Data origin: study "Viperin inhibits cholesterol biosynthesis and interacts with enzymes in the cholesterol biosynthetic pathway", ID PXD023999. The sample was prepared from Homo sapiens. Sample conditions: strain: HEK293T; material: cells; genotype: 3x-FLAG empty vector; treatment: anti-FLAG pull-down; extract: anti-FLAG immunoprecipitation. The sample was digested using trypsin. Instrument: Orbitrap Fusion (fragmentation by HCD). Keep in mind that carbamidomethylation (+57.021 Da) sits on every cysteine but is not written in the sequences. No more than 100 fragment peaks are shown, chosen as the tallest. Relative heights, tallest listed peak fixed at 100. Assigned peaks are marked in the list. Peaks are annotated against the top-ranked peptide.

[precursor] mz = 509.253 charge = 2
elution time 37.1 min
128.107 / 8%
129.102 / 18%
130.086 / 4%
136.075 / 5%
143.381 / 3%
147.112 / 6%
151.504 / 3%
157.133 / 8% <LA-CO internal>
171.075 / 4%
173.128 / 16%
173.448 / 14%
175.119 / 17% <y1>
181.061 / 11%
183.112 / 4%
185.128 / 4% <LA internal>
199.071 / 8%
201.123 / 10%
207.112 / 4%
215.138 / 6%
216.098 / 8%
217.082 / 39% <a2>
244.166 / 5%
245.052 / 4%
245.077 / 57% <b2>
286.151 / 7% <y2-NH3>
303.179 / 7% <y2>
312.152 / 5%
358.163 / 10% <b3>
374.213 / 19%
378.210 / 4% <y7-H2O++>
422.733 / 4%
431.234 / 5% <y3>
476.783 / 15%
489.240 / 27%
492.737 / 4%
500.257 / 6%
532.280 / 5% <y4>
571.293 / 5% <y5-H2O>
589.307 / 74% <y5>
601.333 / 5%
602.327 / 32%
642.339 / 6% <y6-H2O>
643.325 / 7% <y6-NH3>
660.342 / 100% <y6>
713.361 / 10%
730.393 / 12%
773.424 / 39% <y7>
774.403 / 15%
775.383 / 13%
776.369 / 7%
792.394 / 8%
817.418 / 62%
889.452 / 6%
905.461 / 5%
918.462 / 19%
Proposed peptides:
1. DELAGTQQR 0.99
Modified residues: none | Calculated mass: 1016.4887 Da | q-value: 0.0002 | From protein: Kinesin light chain 4 (KLC4, Q9NSK0) | Protein positions: 121-129 | Residues whose order the peaks leave open: D1-E2